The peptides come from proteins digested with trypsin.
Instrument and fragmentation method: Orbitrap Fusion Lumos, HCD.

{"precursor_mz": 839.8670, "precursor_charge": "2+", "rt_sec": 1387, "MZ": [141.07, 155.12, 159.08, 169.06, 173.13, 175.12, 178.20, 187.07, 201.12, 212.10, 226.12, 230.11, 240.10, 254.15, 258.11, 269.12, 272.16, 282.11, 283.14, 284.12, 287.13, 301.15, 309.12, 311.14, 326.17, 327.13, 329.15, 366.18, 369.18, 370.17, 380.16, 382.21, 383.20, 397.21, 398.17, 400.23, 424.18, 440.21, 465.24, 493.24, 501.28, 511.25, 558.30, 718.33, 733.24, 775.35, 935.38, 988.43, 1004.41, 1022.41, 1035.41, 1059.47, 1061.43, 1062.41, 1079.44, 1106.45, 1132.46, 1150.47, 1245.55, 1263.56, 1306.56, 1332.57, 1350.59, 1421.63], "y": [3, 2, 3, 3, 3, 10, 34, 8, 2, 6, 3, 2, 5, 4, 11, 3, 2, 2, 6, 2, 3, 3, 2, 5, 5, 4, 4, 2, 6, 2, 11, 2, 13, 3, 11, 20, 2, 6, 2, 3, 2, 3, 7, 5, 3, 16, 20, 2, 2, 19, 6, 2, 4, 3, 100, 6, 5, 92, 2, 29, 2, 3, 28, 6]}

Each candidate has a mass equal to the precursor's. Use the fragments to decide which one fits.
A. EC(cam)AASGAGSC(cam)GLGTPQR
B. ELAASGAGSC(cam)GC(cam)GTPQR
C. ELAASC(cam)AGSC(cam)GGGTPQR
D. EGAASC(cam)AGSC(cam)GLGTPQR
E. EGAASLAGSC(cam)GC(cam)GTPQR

E

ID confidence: 99%
Annotation:
- 159.08: a2
- 169.06: b2-H2O
- 173.13: SL-CO internal
- 175.12: y1
- 187.07: b2
- 201.12: SL internal
- 226.12: PQ internal
- 230.11: a3
- 240.10: b3-H2O
- 254.15: ASL-H2O internal
- 258.11: b3
- 272.16: ASL internal
- 287.13: GAAS internal
- 301.15: a4
- 311.14: b4-H2O
- 329.15: b4
- 383.20: y3-NH3
- 398.17: b5-H2O
- 400.23: y3
- 501.28: y4
- 511.25: b6-H2O
- 558.30: y5
- 718.33: y6
- 775.35: y7
- 935.38: y8
- 1004.41: y9-H2O
- 1022.41: y9
- 1061.43: y10-H2O
- 1062.41: y10-NH3
- 1079.44: y10
- 1132.46: y11-H2O
- 1150.47: y11
- 1245.55: y12-H2O
- 1263.56: y12
- 1332.57: y13-H2O
- 1350.59: y13
- 1421.63: y14